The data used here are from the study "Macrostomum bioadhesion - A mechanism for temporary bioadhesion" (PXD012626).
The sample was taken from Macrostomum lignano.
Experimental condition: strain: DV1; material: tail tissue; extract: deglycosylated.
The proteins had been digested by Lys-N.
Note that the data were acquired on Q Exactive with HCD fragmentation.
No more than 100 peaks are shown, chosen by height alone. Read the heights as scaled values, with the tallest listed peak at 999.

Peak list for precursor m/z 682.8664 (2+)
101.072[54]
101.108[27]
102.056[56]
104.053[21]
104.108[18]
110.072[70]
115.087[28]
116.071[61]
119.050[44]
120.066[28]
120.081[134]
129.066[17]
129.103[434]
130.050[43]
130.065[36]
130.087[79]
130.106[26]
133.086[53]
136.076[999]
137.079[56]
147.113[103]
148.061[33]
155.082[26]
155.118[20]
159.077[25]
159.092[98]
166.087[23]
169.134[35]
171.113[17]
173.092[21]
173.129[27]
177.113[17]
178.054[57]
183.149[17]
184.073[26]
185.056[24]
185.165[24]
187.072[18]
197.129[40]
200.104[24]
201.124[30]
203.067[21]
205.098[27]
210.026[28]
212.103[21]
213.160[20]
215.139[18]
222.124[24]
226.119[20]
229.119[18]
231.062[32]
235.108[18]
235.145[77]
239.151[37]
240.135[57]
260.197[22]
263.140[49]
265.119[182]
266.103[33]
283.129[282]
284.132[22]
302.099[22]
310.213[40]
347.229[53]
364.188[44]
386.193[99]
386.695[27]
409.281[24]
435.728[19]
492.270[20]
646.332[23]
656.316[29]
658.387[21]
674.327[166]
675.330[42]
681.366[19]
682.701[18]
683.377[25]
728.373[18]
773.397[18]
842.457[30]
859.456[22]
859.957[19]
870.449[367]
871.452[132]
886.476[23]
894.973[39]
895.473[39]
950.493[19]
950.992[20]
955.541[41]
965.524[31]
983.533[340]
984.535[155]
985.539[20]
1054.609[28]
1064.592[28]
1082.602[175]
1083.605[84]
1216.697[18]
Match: KGWSGSAPVLVYT, 99%
Formula: C64H97N15O18 | Calculated mass: 1363.7136 Da | Error: +3.4 ppm | Matched intensity: 63% | Residues the ladder does not order: K1-A7
Labelled peaks: y1 (120.066), y2 (283.129), b7 (674.327), b8²⁺ (386.193), b9 (870.449), b9²⁺ (435.728), b10 (983.533), b10²⁺ (492.270), b11 (1082.602), y1-H2O (102.056), y2-H2O (265.119), y3-H2O (364.188), b7-H2O (656.316), b10-H2O (965.524), b11-H2O (1064.592), a1 (101.108), a7 (646.332), a9 (842.457), a10 (955.541), a11 (1054.609), internal SA (159.077), internal PV-CO (169.134), internal VL-CO (185.165), internal PV (197.129), internal VL (213.160), internal VY-CO (235.145), internal VY (263.140), internal PVL (310.213), internal PVLV (409.281), imm. Y (136.076), imm. W (159.092), imm. Y+i (137.079), y2+i (284.132), b8²⁺+i (386.695), b7+i (675.330), b9+i (871.452), b10+i (984.535), b10+2i (985.539), b11+i (1083.605)